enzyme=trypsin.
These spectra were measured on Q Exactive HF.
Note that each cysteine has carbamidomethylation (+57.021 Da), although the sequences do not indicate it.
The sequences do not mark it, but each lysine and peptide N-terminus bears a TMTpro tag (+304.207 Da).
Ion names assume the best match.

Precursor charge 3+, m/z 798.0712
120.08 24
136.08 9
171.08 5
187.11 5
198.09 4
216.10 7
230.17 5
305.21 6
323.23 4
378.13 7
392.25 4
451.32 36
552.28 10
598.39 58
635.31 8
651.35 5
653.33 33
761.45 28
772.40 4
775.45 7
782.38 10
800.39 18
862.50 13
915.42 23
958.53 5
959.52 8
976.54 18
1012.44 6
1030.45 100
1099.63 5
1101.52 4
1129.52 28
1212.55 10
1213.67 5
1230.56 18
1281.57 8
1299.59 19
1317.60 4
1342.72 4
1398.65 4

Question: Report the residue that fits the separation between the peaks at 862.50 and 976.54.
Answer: Spacing 114.04 -> asparagine (N), residue mass 114.04.

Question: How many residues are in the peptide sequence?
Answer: Number of residues: 15.

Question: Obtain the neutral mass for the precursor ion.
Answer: 2391.192 Da, obtained as 3 × (m/z − 1.00728).

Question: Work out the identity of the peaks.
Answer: y1 +K 451.32 | y2 +F 598.39 | y3 +Y 761.45 | y4 +T 862.50 | y5 +N 976.54 | b1 +S 392.25 | b2 +C 552.28 | b3 +T 653.33 | b4 +F 800.39 | b5 +D 915.42 | b6 +D 1030.45 | b7 +V 1129.52 | b8 +T 1230.56 | b9 +S 1317.60 | y5-H2O 958.53 | y5-NH3 959.52 | b3-H2O 635.31 | b4-H2O 782.38 | b6-H2O 1012.44 | b8-H2O 1212.55 | b9-H2O 1299.59 | b10-H2O 1398.65 | a4 772.40 | a7 1101.52 | int. SV 187.11 | int. NT-H2O 198.09 | int. NT 216.10 | int. FDD 378.13 | immonium F 120.08 | immonium Y 136.08 | intact tag 305.21

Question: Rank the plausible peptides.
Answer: SCTFDDVTSVNTYFK
Assignment confidence: very strong, 99%

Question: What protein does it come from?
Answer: Synaptic vesicle glycoprotein 2C (Sv2c, Q9Z2I6), residues 519 to 533.

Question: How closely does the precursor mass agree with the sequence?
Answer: Taking 798.0711 as the calculated m/z, the error equals +0.2 ppm.